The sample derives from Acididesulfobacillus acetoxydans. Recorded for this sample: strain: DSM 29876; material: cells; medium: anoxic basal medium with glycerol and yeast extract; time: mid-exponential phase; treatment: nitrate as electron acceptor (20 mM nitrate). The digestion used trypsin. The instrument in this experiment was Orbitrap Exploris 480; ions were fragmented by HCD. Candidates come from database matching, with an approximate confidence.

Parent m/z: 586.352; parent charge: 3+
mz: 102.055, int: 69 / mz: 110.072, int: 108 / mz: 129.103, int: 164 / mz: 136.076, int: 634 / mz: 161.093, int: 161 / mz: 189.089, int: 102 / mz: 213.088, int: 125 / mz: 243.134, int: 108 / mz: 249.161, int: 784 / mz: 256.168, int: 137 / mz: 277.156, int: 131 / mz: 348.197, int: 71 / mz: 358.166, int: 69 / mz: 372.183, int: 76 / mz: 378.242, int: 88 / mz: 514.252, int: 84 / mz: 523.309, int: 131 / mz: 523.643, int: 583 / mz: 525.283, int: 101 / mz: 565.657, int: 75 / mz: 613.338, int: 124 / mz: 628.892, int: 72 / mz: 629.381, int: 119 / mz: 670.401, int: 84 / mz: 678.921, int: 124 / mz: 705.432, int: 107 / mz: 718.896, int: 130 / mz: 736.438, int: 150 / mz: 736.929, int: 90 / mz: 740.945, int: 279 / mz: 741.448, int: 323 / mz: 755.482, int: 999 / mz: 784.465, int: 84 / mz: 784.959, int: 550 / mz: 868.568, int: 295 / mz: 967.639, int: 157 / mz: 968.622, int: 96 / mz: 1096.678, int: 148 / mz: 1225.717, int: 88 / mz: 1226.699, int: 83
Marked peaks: 102.055 [imm. E] | 129.103 [y(1)-H2O] | 136.076 [imm. Y] | 243.134 [int. LE] | 249.161 [a(2)] | 256.168 [int. IAA] | 277.156 [b(2)] | 348.197 [b(3)] | 358.166 [int. EEV] | 378.242 [y(6)++] | 705.432 [y(12)++] | 740.945 [y(13)++] | 741.448 [b(13)++] | 755.482 [y(6)] | 868.568 [y(7)] | 967.639 [y(8)] | 1096.678 [y(9)] | 1225.717 [y(10)]
Peptide: YIAALEEVLPLLREK (prob. 99%)
Elemental formula: C82H137N19O23; Calculated monoisotopic mass: 1756.0135 Da; Cleavages seen: 8 of 14; Protein: 2-hydroxyglutaryl-CoA dehydratase, D-component (DEACI_1855, A0A8S0WFN1); Taxon: Acididesulfobacillus acetoxydans; Measured neutral mass: 1756.034 Da; Residues whose order the peaks leave open: Y1-I2, A4-L5, P10-R13, E14-K15